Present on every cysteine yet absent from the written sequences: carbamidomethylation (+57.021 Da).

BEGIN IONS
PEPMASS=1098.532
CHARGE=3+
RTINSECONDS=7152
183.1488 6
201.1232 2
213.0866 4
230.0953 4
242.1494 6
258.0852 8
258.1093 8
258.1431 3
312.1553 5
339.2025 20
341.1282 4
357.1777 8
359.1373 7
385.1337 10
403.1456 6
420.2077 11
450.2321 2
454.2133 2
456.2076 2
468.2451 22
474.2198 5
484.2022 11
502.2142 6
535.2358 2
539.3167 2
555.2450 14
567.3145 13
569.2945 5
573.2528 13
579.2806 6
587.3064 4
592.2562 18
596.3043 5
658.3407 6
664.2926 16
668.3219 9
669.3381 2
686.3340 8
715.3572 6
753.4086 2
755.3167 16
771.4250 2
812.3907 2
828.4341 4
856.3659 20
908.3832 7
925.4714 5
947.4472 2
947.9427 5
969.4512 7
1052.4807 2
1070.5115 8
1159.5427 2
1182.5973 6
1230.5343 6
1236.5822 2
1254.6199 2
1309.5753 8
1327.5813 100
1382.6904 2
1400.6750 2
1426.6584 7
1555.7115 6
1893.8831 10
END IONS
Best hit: GDETVAISGLDTIQPLQEVPCTITYGDGSEK, probability 0.99
Modifications: only the fixed ones
Calculated mass: 3292.5657 Da
Matched intensity: 80%
Backbone bonds with an ion: 15 of 30
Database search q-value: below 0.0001
Protein match: Aconitate hydratase (acnA, Q5LR20)
Species: Ruegeria pomeroyi
Neutral mass: 3292.574 Da
Residues whose order the peaks leave open: G1-T4, S8-T12, I13-Q14, P15-E18, C21-T22, G28-K31
Peak assignments:
201.1232: int TV
242.1494: int IQ
258.1093: int QE
258.1431: y2-H2O+
339.2025: int IQP
341.1282: int PCT-H2O
357.1777: int QEV
359.1373: int PCT
385.1337: b4-H2O+
403.1456: b4+
420.2077: y4+
468.2451: int PLQE
474.2198: a5+
484.2022: b5-H2O+
502.2142: b5+
535.2358: y5+
555.2450: b6-H2O+
567.3145: int PLQEV
573.2528: b6+
592.2562: y6+
658.3407: a7+
664.2926: y12++
668.3219: b7-H2O+
686.3340: b7+
755.3167: y7+
856.3659: y8+
925.4714: b10-H2O+
947.4472: y17++
947.9427: y17++ 13C
969.4512: y9+
1052.4807: y10-H2O+
1159.5427: b12+
1230.5343: y11+
1254.6199: b13-H2O+
1309.5753: y12-H2O+
1327.5813: y12+
1382.6904: b14-H2O+
1400.6750: b14+
1426.6584: y13+
1893.8831: y17+

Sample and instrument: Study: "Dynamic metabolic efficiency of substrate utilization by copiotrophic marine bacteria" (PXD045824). The study covers Alteromonas macleodii and Ruegeria pomeroyi DSS-3. Sample conditions: strain: DSS-3; material: cells; medium: acetate. Digestion of the proteins employed trypsin. Instrument: Orbitrap Fusion.